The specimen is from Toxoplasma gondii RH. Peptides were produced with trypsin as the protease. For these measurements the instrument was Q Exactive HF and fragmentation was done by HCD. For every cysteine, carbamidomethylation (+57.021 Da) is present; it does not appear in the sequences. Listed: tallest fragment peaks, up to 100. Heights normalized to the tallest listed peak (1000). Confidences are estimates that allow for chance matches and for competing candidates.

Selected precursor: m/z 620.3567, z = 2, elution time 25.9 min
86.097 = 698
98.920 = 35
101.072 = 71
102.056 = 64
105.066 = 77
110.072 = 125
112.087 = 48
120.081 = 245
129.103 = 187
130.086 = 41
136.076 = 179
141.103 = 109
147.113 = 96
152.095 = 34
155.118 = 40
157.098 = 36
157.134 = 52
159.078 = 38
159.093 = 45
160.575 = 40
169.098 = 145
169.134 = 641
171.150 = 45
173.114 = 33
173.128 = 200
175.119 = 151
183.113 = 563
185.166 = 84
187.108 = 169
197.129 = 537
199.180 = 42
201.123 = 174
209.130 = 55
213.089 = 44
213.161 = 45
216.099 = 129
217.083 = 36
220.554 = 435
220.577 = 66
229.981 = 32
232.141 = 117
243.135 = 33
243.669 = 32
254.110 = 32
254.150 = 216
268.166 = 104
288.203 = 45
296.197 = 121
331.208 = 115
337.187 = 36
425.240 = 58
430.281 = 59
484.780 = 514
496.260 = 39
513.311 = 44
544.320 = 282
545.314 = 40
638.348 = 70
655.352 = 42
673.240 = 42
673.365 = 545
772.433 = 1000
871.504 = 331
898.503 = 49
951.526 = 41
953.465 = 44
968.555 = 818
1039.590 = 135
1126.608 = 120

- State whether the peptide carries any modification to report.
  No modifications to list.

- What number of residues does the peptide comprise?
  It contains 12 residues.

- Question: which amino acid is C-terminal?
  Residue: arginine (R).

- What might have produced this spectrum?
  LSAPVVENVVGR
Confidence in the match: very high

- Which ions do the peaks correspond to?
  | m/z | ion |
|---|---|
| 86.097 | imm L/I |
| 102.056 | imm E |
| 112.087 | imm R-NH3 |
| 129.103 | int. VG-CO |
| 141.103 | int. AP-CO |
| 157.098 | int. VG |
| 159.078 | int. SA |
| 169.098 | int. AP |
| 169.134 | int. PV-CO |
| 173.128 | a2 |
| 175.119 | y1 |
| 183.113 | b2-H2O |
| 197.129 | int. PV |
| 201.123 | b2 |
| 232.141 | y2 |
| 254.150 | b3-H2O |
| 268.166 | int. APV |
| 296.197 | int. PVV |
| 331.208 | y3 |
| 337.187 | y6++ |
| 425.240 | int. PVVE |
| 430.281 | y4 |
| 484.780 | y9++ |
| 544.320 | y5 |
| 638.348 | int. PVVENV |
| 655.352 | y6-H2O |
| 673.365 | y6 |
| 772.433 | y7 |
| 871.504 | y8 |
| 951.526 | y9-NH3 |
| 968.555 | y9 |
| 1039.590 | y10 |

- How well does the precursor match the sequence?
  That is an error of +0.5 ppm, since the calculated m/z is 620.3564.

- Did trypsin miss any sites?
  Zero missed sites.